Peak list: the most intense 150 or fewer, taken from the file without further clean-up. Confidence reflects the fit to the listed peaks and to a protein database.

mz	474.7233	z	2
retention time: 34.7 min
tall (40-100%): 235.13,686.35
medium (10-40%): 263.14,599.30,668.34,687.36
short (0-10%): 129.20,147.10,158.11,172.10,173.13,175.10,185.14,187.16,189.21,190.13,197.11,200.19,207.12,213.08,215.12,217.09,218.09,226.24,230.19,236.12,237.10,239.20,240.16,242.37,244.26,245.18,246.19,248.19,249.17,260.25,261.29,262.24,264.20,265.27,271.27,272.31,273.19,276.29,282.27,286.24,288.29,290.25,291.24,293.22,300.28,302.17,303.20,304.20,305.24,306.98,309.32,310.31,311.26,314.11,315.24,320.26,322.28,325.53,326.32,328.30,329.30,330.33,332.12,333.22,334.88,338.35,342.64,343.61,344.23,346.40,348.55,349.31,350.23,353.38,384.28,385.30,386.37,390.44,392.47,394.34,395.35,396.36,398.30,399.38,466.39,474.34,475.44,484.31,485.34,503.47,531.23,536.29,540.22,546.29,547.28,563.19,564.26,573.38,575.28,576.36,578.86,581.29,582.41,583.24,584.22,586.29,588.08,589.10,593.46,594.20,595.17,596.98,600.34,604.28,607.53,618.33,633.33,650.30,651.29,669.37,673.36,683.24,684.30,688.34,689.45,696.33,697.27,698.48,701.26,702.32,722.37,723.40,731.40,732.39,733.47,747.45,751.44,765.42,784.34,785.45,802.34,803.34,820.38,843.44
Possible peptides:
1. DFSDVHTK (prob. 99%)
PTMs: none
Calculated mass: 947.4349 Da
Share of listed intensity explained: 60%
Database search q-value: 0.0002
Protein's organism: Bdellovibrio bacteriovorus
Fragment annotation:
147.10: y(1)
248.19: y(2)
385.30: y(3)
484.31: y(4)
599.30: y(5)
686.35: y(6)
263.14: b(2)
350.23: b(3)
564.26: b(5)
701.26: b(6)
802.34: b(7)
230.19: y(2)-H2O
581.29: y(5)-H2O
668.34: y(6)-H2O
334.88: y(6)-H2O++
245.18: b(2)-H2O
332.12: b(3)-H2O
683.24: b(6)-H2O
235.13: a(2)
386.37: y(3) isotope
485.34: y(4) isotope
600.34: y(5) isotope
687.36: y(6) isotope
702.32: b(6) isotope
803.34: b(7) isotope

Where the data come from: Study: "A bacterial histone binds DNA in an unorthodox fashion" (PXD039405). The sample: organism: Bdellovibrio bacteriovorus; material: cells; extract: sucrose gradient top fraction (soluble cytosolic proteins); method: LTQ Orbitrap Velos, CID, 120 min stepped gradient. The proteins were cleaved with trypsin. These are CID spectra. MS2 resolution: low (0.5 m/z tolerance).